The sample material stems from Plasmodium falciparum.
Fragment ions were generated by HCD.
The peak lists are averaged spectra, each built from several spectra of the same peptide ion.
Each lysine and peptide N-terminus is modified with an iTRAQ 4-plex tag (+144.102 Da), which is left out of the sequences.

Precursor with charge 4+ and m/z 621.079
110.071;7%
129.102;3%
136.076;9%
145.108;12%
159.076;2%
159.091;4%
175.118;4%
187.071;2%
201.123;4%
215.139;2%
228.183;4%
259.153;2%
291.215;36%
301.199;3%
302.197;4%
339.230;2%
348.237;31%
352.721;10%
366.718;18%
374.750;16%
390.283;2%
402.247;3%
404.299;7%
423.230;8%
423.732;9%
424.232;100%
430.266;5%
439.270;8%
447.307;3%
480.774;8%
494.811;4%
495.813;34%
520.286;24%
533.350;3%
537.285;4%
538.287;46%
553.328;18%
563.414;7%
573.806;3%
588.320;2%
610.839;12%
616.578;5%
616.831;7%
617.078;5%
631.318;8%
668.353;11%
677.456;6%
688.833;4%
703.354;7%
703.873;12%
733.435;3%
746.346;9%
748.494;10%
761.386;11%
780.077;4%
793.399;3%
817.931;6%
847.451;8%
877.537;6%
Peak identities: 424.23 b4^2, 538.29 b6^2, 291.22 y1, 495.81 y6^2, 366.72 b3^2, 553.33 y7^2, 374.75 y4^2, 703.87 y10^2, 610.84 y8^2, 145.11 whole tag, 761.39 y11^2, 668.35 y9^2, 748.49 y4, 746.35 b10^2, 631.32 b8^2, 847.45 b4, 480.77 b5^2, 439.27 y5^2, 616.83 parent-H2O^4 iso1, 563.41 y2, 677.46 y3, 817.93 y12^2, 877.54 y5, 617.08 parent-H2O^4 iso2, 430.27 y5-H2O^2, 616.58 parent-H2O^4, 159.09 imm(W), 688.83 b9^2, 302.20 b2^2, 573.81 b7^2, 339.23 y3^2, 187.07 internal DA, 159.08 internal DA-CO
What it could be:
1) KWEDIDADDDLEANKK	99%
Bonds covered: 14 of 15 | Stretches of unproven order: K1-W2